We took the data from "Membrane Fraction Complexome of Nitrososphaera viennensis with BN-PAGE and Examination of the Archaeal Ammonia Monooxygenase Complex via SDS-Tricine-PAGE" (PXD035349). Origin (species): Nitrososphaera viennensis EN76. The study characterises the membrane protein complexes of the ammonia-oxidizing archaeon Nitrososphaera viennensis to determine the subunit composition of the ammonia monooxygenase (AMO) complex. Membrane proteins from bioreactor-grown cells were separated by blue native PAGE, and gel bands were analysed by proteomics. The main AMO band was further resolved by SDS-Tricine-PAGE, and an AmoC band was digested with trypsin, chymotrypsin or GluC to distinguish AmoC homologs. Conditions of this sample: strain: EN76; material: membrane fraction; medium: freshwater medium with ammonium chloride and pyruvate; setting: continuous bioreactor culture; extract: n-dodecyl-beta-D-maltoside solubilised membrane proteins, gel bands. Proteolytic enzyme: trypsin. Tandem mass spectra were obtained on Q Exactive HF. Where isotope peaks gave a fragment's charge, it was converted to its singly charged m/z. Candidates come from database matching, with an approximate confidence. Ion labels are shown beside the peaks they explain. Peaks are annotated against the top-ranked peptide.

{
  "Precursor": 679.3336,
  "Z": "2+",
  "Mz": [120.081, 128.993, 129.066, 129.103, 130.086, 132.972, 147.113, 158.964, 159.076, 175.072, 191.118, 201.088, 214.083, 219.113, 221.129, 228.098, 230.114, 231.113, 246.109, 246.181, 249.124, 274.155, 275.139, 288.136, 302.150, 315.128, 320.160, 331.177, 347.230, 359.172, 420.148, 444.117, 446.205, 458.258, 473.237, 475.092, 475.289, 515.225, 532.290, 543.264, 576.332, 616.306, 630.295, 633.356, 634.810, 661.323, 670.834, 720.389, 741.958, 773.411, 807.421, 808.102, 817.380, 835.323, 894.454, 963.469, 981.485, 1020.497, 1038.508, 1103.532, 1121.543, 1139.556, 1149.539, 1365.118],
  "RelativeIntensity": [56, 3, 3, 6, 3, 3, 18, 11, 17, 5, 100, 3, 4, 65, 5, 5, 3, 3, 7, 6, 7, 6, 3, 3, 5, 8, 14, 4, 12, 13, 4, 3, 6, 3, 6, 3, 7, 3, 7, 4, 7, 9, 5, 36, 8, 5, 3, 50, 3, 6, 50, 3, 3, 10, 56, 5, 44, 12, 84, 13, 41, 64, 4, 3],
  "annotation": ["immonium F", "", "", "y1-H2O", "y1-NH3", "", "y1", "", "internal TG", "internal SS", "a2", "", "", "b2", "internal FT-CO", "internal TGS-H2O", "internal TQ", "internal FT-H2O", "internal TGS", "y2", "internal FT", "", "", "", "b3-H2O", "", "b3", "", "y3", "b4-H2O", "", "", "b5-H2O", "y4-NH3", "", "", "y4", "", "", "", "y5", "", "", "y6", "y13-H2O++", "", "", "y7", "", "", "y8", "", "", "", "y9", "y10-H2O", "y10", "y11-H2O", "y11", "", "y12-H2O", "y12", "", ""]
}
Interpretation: AFTGSSSSGTQTVK
Probability: 99%
Modified residues: none | Elemental formula: C56H92N16O23 | Calculated mass: 1356.6521 Da | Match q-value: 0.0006 | Taxon: Nitrososphaera viennensis